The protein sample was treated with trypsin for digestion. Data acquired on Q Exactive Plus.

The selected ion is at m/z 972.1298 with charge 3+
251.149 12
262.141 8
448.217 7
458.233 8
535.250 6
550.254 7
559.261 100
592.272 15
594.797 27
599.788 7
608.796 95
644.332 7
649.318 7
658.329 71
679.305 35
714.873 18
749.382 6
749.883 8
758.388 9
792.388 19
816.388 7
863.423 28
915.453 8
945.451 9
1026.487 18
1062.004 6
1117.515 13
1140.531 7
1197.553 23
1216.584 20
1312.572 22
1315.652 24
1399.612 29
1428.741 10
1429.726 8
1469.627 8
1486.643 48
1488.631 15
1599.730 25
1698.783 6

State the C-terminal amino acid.
K, that is, lysine.

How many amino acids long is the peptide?
Number of residues: 27.

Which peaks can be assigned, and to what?
y2 (262.141), y3 (448.217), y4 (535.250), y5 (592.272), y6 (679.305), y7 (792.388), y8 (863.423), y9 (1026.487), y10 (1140.531), y11 (1197.553), y12 (1312.572), y13 (1399.612), y14 (1486.643), y15 (1599.730), y16 (1698.783), b2 (251.149), b7 (816.388), b8 (915.453), b8^2 (458.233), b10 (1117.515), b10^2 (559.261), b11 (1216.584), b11^2 (608.796), b12 (1315.652), b12^2 (658.329), b13 (1428.741), b13^2 (714.873), b14^2 (758.388), b20^2 (1062.004), y14-17 (1469.627), b10-18^2 (550.254), b11-18^2 (599.788), b12-18^2 (649.318), b14-18^2 (749.382), b14-18^2 iso1 (749.883)

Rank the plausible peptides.
LHGHSHFVSDVVLSSDGNYALSGSWDK
Certainty: 0.99

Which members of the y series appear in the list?
y2, y3, y4, y5, y6, y7, y8, y9, y10, y11, y12, y13, y14, y15 and y16.